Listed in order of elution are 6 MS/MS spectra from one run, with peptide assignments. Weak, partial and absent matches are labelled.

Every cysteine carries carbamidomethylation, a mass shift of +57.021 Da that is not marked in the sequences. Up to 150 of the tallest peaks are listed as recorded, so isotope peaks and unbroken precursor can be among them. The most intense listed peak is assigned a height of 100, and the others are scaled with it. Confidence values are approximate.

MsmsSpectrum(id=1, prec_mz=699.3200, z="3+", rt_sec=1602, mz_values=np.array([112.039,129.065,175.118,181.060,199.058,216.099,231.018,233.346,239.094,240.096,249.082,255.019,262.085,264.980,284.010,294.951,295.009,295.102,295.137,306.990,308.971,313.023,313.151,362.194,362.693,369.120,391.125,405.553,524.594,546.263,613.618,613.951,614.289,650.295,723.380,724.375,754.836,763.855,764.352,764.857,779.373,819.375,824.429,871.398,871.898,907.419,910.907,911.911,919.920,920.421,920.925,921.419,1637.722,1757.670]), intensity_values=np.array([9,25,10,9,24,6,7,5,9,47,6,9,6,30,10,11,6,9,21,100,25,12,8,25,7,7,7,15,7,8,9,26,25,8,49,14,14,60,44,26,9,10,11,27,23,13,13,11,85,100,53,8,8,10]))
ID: (ac)-SQPSQPSDHHETPPAAPDR (fairly confident, 90%)
Ion assignments: {"175.118": "y1", "723.380": "y7", "362.194": "y7(2+)", "824.429": "y8", "763.855": "y14(2+)", "871.398": "y16(2+)", "919.920": "y17(2+)", "613.618": "y17(3+)", "1637.722": "y15-17", "819.375": "y15-17(2+)", "240.096": "b2-18", "216.099": "int SQ", "313.151": "int QPS", "362.693": "y7(2+)+i", "764.352": "y14(2+)+i", "764.857": "y14(2+)+2i", "871.898": "y16(2+)+i", "920.421": "y17(2+)+i", "920.925": "y17(2+)+2i", "921.419": "y17(2+)+3i"}

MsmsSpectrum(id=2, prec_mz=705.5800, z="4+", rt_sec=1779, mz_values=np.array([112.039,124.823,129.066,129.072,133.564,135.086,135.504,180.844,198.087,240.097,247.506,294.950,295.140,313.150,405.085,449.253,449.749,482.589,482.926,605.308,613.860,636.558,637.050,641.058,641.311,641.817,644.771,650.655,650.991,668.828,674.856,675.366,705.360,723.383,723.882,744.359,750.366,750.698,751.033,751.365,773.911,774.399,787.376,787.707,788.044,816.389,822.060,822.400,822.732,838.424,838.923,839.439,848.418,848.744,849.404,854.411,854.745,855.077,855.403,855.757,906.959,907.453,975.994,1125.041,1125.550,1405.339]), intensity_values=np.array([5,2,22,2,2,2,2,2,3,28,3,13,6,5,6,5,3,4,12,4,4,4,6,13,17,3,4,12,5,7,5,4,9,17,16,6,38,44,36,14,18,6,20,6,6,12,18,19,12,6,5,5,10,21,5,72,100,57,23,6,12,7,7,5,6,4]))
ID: (carb)-SQPSQPSDHHETPPAAPDRNPQNIR (fairly confident, 90%)
Ion assignments: {"449.253": "y7(2+)", "674.856": "y12(2+)", "723.383": "y13(2+)", "482.589": "y13(3+)", "773.911": "y14(2+)", "838.424": "y15(2+)", "906.959": "y16(2+)", "650.655": "y17(3+)", "1125.041": "y20(2+)", "750.366": "y20(3+)", "822.060": "y22(3+)", "854.411": "y23(3+)", "641.058": "y23(4+)", "295.140": "int QPS-18", "313.150": "int QPS", "641.311": "y23(4+)+i", "650.991": "y17(3+)+i", "723.882": "y13(2+)+i", "750.698": "y20(3+)+i", "751.033": "y20(3+)+2i", "751.365": "y20(3+)+3i", "822.400": "y22(3+)+i", "822.732": "y22(3+)+2i", "838.923": "y15(2+)+i", "854.745": "y23(3+)+i", "855.077": "y23(3+)+2i", "907.453": "y16(2+)+i", "1125.550": "y20(2+)+i"}

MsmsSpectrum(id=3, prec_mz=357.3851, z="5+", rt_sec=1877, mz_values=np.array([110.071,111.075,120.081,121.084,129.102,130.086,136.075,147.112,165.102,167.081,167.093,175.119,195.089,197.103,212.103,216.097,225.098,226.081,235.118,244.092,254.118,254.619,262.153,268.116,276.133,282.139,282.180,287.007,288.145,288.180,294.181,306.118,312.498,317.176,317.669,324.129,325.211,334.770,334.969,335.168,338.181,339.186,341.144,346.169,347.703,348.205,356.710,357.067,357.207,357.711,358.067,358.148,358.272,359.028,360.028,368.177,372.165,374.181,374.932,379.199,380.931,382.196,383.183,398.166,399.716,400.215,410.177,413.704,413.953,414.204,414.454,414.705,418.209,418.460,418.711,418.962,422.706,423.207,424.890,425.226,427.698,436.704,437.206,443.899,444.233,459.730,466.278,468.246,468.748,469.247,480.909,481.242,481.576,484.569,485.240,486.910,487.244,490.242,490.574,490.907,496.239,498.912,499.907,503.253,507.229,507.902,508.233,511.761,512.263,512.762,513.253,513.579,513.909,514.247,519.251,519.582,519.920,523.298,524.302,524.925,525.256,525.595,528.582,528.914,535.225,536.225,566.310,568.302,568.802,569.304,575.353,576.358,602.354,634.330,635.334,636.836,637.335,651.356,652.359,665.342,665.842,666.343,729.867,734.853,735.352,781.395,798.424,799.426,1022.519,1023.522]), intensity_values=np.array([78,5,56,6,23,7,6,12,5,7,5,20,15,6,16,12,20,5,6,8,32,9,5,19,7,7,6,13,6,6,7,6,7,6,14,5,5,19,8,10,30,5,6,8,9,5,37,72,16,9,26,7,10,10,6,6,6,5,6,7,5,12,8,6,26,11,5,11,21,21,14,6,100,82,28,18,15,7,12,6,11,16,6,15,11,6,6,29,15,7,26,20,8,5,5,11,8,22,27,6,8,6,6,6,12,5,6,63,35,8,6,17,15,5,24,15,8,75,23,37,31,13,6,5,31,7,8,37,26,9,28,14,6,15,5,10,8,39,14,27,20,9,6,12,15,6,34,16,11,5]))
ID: IPNEGHISHFQGKYR (confident, 99%)
Ion assignments: {"175.119": "y1", "338.181": "y2", "466.278": "y3", "523.298": "y4", "262.153": "y4(2+)", "651.356": "y5", "798.424": "y6", "399.716": "y6(2+)", "468.246": "y7(2+)", "312.498": "y7(3+)", "1022.519": "y8", "511.761": "y8(2+)", "568.302": "y9(2+)", "636.836": "y10(2+)", "424.890": "y10(3+)", "665.342": "y11(2+)", "443.899": "y11(3+)", "729.867": "y12(2+)", "486.910": "y12(3+)", "524.925": "y13(3+)", "334.770": "y14(5+)", "634.330": "y5-17", "317.669": "y5-17(2+)", "781.395": "y6-17", "459.730": "y7-17(2+)", "167.093": "int GH-28", "195.089": "int GH", "197.103": "int SH-28", "212.103": "int PN", "216.097": "int NE-28", "225.098": "int SH", "226.081": "int NE-18", "244.092": "int NE", "276.133": "int FQ", "306.118": "int EGH-18", "324.129": "int EGH", "341.144": "int PNE", "372.165": "int SHF", "398.166": "int PNEG", "535.225": "int PNEGH", "110.071": "imm(H)", "120.081": "imm(F)", "136.075": "imm(Y)", "111.075": "imm(H)+i", "121.084": "imm(F)+i", "334.969": "y14(5+)+i", "335.168": "y14(5+)+2i", "339.186": "y2+i", "400.215": "y6(2+)+i", "425.226": "y10(3+)+i", "444.233": "y11(3+)+i", "468.748": "y7(2+)+i", "469.247": "y7(2+)+2i", "487.244": "y12(3+)+i", "512.263": "y8(2+)+i", "512.762": "y8(2+)+2i", "524.302": "y4+i", "525.256": "y13(3+)+i", "525.595": "y13(3+)+2i", "536.225": "int PNEGH+i", "568.802": "y9(2+)+i", "569.304": "y9(2+)+2i", "635.334": "y5-17+i", "637.335": "y10(2+)+i", "652.359": "y5+i", "665.842": "y11(2+)+i", "666.343": "y11(2+)+2i", "799.426": "y6+i", "1023.522": "y8+i"}

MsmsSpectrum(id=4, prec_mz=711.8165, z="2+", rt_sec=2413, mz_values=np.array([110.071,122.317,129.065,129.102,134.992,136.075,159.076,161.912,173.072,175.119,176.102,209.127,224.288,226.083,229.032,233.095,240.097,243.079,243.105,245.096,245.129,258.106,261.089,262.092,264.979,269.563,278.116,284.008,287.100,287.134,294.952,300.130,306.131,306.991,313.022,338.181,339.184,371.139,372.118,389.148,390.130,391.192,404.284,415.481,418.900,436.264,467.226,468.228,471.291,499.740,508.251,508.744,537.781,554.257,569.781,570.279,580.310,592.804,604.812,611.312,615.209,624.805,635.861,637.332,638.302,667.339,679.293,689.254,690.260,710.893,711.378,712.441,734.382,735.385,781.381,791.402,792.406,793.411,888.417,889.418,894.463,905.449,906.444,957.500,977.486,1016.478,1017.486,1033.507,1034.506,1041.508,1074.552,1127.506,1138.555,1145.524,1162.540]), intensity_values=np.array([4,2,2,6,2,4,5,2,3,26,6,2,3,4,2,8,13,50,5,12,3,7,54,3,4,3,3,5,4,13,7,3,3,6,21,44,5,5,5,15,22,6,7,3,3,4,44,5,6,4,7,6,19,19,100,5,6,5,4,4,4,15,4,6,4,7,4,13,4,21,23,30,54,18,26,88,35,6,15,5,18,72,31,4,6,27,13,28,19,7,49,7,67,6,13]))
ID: (ac)-SMEQNGPGLEYR (confident, 99%)
Ion assignments: {"175.119": "y1", "338.181": "y2", "467.226": "y3", "580.310": "y4", "637.332": "y5", "734.382": "y6", "791.402": "y7", "905.449": "y8", "1033.507": "y9", "1162.540": "y10", "261.089": "b2", "390.130": "b3", "689.254": "b6", "888.417": "y8-17", "1016.478": "y9-17", "508.251": "y9-18(2+)", "508.744": "y9-17(2+)", "1145.524": "y10-17", "638.302": "y11-18(2+)", "243.079": "b2-18", "372.118": "b3-18", "615.209": "b5-17", "233.095": "a2", "240.097": "int EQ-18", "258.106": "int EQ", "300.130": "int QNG", "371.139": "int MEQ-18", "389.148": "int MEQ", "136.075": "imm(Y)", "262.092": "b2+i", "339.184": "y2+i", "468.228": "y3+i", "690.260": "b6+i", "735.385": "y6+i", "792.406": "y7+i", "793.411": "y7+2i", "889.418": "y8-17+i", "906.444": "y8+i", "1017.486": "y9-17+i", "1034.506": "y9+i"}

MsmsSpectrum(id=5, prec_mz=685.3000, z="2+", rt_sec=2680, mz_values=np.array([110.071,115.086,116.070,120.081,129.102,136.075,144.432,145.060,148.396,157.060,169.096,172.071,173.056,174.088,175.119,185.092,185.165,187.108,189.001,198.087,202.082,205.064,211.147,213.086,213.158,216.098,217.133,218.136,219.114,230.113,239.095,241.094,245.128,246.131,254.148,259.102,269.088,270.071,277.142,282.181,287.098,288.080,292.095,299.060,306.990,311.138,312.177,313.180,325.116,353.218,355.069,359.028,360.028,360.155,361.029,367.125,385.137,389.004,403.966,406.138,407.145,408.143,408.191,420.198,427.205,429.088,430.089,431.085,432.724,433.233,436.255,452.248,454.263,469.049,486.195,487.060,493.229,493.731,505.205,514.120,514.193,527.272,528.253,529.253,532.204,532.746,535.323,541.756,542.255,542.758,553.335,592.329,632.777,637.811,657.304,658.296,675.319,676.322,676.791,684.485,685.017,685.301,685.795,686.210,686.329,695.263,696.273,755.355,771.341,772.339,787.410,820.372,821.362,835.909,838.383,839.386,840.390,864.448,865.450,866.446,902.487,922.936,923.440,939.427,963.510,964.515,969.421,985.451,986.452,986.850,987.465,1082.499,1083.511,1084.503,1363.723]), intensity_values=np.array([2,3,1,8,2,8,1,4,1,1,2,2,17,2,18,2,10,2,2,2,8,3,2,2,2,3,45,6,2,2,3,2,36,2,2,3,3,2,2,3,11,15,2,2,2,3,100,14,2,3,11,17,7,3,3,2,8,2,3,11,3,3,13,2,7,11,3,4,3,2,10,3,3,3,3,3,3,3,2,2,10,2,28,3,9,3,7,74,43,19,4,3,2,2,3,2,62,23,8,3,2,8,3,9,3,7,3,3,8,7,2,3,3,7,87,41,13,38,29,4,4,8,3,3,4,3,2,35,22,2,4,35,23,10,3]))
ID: DGN(deam)PFYFTDHR (tentative, 45%) or DGNPFYFTDHR with an M+1 precursor (tentative, 40%)
Deamidation and a 13C precursor both add about 1 Da.
Ion assignments for the first candidate: {"175.119": "y1", "312.177": "y2", "427.205": "y3", "528.253": "y4", "675.319": "y5", "838.383": "y6", "985.451": "y7", "493.229": "y7(2+)", "1082.499": "y8", "541.756": "y8(2+)", "173.056": "b2", "288.080": "b3", "385.137": "b4", "532.204": "b5", "695.263": "b6", "657.304": "y5-18", "658.296": "y5-17", "820.372": "y6-18", "821.362": "y6-17", "532.746": "y8-18(2+)", "270.071": "b3-18", "367.125": "b4-18", "514.193": "b5-18", "145.060": "a2", "185.092": "int N(deam)P-28", "213.086": "int N(deam)P", "217.133": "int PF-28", "245.128": "int PF", "311.138": "int FY", "360.155": "int N(deam)PF", "408.191": "int PFY", "110.071": "imm(H)", "120.081": "imm(F)", "136.075": "imm(Y)", "218.136": "int PF-28+i", "246.131": "int PF+i", "313.180": "y2+i", "493.731": "y7(2+)+i", "529.253": "y4+i", "542.255": "y8(2+)+i", "542.758": "y8(2+)+2i", "676.322": "y5+i", "696.273": "b6+i", "839.386": "y6+i", "840.390": "y6+2i", "986.452": "y7+i", "1083.511": "y8+i"}

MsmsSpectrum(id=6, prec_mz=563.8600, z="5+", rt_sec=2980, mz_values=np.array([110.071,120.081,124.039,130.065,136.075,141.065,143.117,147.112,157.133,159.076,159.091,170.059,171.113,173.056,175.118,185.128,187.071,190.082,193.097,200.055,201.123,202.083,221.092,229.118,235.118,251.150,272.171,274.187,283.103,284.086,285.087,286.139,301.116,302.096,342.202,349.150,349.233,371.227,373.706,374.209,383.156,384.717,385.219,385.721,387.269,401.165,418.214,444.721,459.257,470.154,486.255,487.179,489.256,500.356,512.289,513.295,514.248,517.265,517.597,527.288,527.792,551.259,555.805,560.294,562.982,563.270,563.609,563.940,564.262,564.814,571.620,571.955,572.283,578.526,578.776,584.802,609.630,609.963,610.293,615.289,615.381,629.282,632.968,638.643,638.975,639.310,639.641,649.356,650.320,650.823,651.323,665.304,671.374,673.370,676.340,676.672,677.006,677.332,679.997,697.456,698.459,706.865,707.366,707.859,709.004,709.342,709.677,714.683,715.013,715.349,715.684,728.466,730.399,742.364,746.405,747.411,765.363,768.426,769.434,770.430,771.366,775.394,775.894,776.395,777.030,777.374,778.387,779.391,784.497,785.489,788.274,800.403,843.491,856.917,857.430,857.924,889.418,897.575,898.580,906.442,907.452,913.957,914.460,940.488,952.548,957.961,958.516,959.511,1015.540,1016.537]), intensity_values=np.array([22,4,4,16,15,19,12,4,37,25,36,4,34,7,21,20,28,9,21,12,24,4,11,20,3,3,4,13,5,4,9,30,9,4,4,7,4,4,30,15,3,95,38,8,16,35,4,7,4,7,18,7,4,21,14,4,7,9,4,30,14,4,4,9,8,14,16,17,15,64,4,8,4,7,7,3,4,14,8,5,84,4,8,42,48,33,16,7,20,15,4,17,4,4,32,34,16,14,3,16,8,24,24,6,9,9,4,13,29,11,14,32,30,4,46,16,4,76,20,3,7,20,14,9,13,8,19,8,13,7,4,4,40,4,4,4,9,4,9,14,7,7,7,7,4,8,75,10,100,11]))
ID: GEDGQWDLSNYHLMDLGHPHHSIR with an M+1 precursor (fairly confident, 85%)
Ion assignments: {"175.118": "y1", "512.289": "y4", "649.356": "y5", "746.405": "y6", "373.706": "y6(2+)", "940.488": "y8", "527.288": "y9(2+)", "584.802": "y10(2+)", "650.320": "y11(2+)", "706.865": "y12(2+)", "775.394": "y13(2+)", "517.265": "y13(3+)", "856.917": "y14(2+)", "571.620": "y14(3+)", "913.957": "y15(2+)", "609.630": "y15(3+)", "638.643": "y16(3+)", "676.340": "y17(3+)", "714.683": "y18(3+)", "187.071": "b2", "302.096": "b3", "487.179": "b5", "788.274": "b7", "284.086": "b3-18", "470.154": "b5-17", "159.076": "a2", "286.139": "int DLG", "301.116": "int DGQ", "110.071": "imm(H)", "136.075": "imm(Y)", "159.091": "imm(W)", "374.209": "y6(2+)+i", "513.295": "y4+i", "517.597": "y13(3+)+i", "527.792": "y9(2+)+i", "571.955": "y14(3+)+i", "609.963": "y15(3+)+i", "610.293": "y15(3+)+2i", "638.975": "y16(3+)+i", "639.310": "y16(3+)+2i", "639.641": "y16(3+)+3i", "650.823": "y11(2+)+i", "651.323": "y11(2+)+2i", "676.672": "y17(3+)+i", "677.006": "y17(3+)+2i", "707.366": "y12(2+)+i", "715.013": "y18(3+)+i", "715.349": "y18(3+)+2i", "715.684": "y18(3+)+3i", "747.411": "y6+i", "775.894": "y13(2+)+i", "776.395": "y13(2+)+2i", "914.460": "y15(2+)+i"}

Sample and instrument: Taxon: Homo sapiens. The protease here was trypsin. Dissociation method: HCD.